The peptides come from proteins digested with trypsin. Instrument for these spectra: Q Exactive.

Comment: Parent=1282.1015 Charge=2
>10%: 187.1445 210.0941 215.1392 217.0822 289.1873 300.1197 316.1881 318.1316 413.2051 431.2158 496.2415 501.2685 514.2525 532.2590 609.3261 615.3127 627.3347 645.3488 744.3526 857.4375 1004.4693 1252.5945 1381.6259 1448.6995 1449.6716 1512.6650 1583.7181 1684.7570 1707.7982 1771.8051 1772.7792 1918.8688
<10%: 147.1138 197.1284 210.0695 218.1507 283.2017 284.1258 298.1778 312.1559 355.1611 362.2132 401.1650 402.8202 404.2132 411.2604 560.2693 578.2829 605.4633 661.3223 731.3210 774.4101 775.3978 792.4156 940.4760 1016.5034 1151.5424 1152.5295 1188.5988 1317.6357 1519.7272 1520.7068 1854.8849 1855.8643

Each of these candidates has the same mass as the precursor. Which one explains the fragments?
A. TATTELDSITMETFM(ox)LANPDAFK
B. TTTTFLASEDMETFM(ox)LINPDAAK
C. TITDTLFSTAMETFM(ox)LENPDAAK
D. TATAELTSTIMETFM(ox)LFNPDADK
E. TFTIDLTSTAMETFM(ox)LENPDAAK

Candidate C, TITDTLFSTAMETFM(ox)LENPDAAK. b and y ion matches: 1 for A, 6 for B, 23 for C, 2 for D and 18 for E.

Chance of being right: 99%
Fragment ions:
ion	m/z
y1+	147.11
a2+	187.14
b2-H2O+	197.13
b2+	215.14
int. TD	217.08
y2+	218.15
int. PDA	284.13
y3+	289.19
b3-H2O+	298.18
int. TDT-H2O	300.12
b3+	316.19
int. TDT	318.13
int. PDAA	355.16
y4+	404.21
b4-H2O+	413.21
b4+	431.22
y5+	501.27
b5-H2O+	514.25
b5+	532.26
y6+	615.31
b6-H2O+	627.33
b6+	645.35
y7+	744.35
b7-H2O+	774.41
b7+	792.42
y8+	857.44
y9-CH4SO+	940.48
y9+	1004.47
y10+	1151.54
y11-CH4SO+	1188.60
y11+	1252.59
y12-CH4SO+	1317.64
y12+	1381.63
y13+	1512.67
y14+	1583.72
y15+	1684.76
y16-CH4SO+	1707.80
y16+	1771.81
y17+	1918.87